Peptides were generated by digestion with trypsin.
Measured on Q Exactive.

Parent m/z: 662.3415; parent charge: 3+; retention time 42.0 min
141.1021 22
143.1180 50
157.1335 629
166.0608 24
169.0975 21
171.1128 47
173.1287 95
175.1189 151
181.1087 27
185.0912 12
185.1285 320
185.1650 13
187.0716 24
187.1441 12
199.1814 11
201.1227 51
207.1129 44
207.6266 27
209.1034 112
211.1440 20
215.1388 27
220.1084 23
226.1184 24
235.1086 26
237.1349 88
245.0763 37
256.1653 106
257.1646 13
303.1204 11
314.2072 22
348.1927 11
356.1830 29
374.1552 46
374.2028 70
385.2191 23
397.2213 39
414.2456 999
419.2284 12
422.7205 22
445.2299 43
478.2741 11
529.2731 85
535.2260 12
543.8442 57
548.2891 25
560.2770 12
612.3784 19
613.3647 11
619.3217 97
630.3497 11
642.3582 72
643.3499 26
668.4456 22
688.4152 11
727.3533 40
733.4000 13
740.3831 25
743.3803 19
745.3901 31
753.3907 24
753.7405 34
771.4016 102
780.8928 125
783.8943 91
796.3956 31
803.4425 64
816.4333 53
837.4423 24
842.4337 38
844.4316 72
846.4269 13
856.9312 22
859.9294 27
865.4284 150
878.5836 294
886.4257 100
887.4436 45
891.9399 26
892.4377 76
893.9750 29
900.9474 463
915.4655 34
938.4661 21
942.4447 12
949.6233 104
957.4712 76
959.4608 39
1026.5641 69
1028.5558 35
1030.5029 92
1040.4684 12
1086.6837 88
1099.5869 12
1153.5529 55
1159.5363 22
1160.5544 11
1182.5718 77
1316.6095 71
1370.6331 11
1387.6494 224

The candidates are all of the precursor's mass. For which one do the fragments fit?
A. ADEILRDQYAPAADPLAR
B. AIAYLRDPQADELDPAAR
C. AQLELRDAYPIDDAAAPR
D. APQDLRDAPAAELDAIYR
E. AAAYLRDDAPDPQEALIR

Option B.

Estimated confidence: almost certain
Interpreted peaks:
141.1021  internal PA-CO
157.1335  a2+
169.0975  internal PA
175.1189  y1+
185.1285  b2+
187.0716  internal AD
207.1129  internal AY-CO
207.6266  y4++
226.1184  internal PQ
235.1086  internal AY
245.0763  internal DE
256.1653  b3+
348.1927  internal IAY
385.2191  internal LRD
397.2213  y4-NH3+
414.2456  y4+
419.2284  b4+
529.2731  y5+
642.3582  y6+
688.4152  b6+
727.3533  y13++
753.3907  y7-H2O+
771.4016  y7+
783.8943  y14++
803.4425  b7+
865.4284  y15++
886.4257  y8+
891.9399  y16-H2O++
892.4377  y16-NH3++
900.9474  y16++
957.4712  y9+
1028.5558  b9+
1099.5869  b10+
1182.5718  y11+